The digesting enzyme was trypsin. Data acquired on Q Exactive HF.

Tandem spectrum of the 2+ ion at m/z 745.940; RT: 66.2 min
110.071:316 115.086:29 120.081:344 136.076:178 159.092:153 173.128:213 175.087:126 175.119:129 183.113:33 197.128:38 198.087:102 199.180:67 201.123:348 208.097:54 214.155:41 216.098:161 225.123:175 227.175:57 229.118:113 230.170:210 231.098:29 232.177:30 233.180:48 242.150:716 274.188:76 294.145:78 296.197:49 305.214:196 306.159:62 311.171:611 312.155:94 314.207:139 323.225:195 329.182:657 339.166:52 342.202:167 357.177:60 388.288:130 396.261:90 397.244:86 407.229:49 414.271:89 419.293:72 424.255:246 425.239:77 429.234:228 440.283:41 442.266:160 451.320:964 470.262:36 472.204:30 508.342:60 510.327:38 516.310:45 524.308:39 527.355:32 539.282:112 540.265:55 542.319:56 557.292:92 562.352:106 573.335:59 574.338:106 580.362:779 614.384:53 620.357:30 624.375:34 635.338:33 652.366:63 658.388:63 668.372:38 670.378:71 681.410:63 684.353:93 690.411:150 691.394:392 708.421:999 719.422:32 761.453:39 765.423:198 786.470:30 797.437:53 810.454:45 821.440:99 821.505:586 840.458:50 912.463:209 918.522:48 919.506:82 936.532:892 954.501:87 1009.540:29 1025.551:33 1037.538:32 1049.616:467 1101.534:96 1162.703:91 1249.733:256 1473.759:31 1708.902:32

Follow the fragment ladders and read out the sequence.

A precursor at m/z 745.940 with charge 2+ means a neutral mass of 1489.865 Da.

y series, C-terminal residue first, counted from water plus a proton (19.018):
y1 451.320: +432.302 = K(+304.21)
y2 580.362: +129.042 = E
y3 708.421: +128.059 = Q
y4 821.505: +113.084 = L/I
y5 936.532: +115.027 = D
y6 1049.616: +113.084 = L/I
y7 1162.703: +113.087 = L/I
y8 1249.733: +87.030 = S
Subtracting the last y ion from MH+: 241.14 = a gap that may be L/I + Q (this step gives no order)

The b series is read from the N-terminus and starts from a proton (1.007):
b2 242.150: +241.143 = a gap that may be L/I + Q (this step gives no order)
b3 329.182: +87.032 = S
b4 442.266: +113.084 = L/I
b6 670.378: +228.112 = a gap that may be D + L/I, or E + V, or M + P (this step gives no order)

The steps fix (241.143 Da)SLLDLQEK[TMTpro], where a mass stands for residues that they leave open. Any L could be I.

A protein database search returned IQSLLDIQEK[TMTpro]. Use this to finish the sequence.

The gap of 241.143 is IQ, calculated 241.143.
The whole peptide comes to 1489.868 Da, against 1489.865 measured.

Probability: 99%
What each peak is: y(1) +K[TMTpro] 451.32 | y(2) +E 580.36 | y(3) +Q 708.42 | y(4) +I 821.51 | y(5) +D 936.53 | y(6) +L 1049.62 | y(7) +L 1162.70 | y(8) +S 1249.73 | b(2) +IQ 242.15 | b(3) +S 329.18 | b(4) +L 442.27 | b(6) +LD 670.38 | y(2)-H2O 562.35 | y(3)-H2O 690.41 | y(3)-NH3 691.39 | y(5)-H2O 918.52 | y(5)-NH3 919.51 | y(6)-H2O(2+) 516.31 | y(7)-NH3(2+) 573.34 | b(2)-NH3 225.12 | b(3)-H2O 311.17 | b(3)-NH3 312.16 | b(4)-H2O 424.26 | b(4)-NH3 425.24 | b(6)-H2O 652.37 | a(2) 214.16 | a(4) 414.27 | internal SL-CO 173.13 | internal SL-H2O 183.11 | internal QS-H2O 198.09 | internal LL-CO 199.18 | internal SL 201.12 | internal QS 216.10 | internal LL 227.18 | internal LD 229.12 | internal SLL-H2O 296.20 | internal SLL 314.21 | internal LLD 342.20 | internal DIQ 357.18 | internal SLLD 429.23 | internal LDIQ 470.26 | intact tag 305.21